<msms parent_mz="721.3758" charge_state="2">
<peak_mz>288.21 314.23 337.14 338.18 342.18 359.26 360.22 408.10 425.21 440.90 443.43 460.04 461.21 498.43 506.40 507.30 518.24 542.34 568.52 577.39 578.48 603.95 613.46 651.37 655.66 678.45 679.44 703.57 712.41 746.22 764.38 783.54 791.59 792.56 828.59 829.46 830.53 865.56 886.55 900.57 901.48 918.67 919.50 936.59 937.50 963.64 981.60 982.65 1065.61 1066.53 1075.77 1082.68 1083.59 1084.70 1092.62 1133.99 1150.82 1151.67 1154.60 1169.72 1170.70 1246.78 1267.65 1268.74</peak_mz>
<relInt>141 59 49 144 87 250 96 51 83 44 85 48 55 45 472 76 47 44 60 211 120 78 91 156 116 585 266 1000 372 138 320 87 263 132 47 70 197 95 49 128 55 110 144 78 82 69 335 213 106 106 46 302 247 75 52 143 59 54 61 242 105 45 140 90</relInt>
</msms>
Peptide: GGSASTW(+3.99)LTAFALR
Match confidence: 0.90
Modified residues: oxidation to kynurenine on W7
Precursor error: +0.6 ppm
Share of listed intensity explained: 60%
Backbone bonds with an ion: 10 of 13
Precursor neutral mass: 1440.737 Da
Fragment annotation: y(2)+ at 288.21, b(5)-H2O+ at 342.18, y(3)+ at 359.26, b(5)+ at 360.22, b(6)+ at 461.21, y(4)+ at 506.40, y(4)+ M+1 at 507.30, y(5)+ at 577.39, b(7)+ at 651.37, y(6)+ at 678.45, y(6)+ M+1 at 679.44, precursor-H2O++ at 712.41, b(8)+ at 764.38, y(7)+ at 791.59, y(7)+ M+1 at 792.56, b(9)+ at 865.56, b(10)+ at 936.59, y(8)-H2O+ at 963.64, y(8)+ at 981.60, y(8)+ M+1 at 982.65, y(9)-NH3+ or b(11)-H2O+ at 1065.61, y(9)+ at 1082.68, b(11)+ at 1083.59, b(11)+ M+1 at 1084.70, b(12)+ at 1154.60, y(10)+ at 1169.72, y(10)+ M+1 at 1170.70, b(13)+ at 1267.65, b(13)+ M+1 at 1268.74

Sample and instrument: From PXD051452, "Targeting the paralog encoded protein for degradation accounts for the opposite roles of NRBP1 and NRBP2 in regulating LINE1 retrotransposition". The sample was obtained from Homo sapiens. Recorded for this sample: strain: MCF-7; material: cells; extract: immunoprecipitate, in-gel trypsin digest. The protease used was trypsin. Fragment m/z values are accurate only to about 0.5.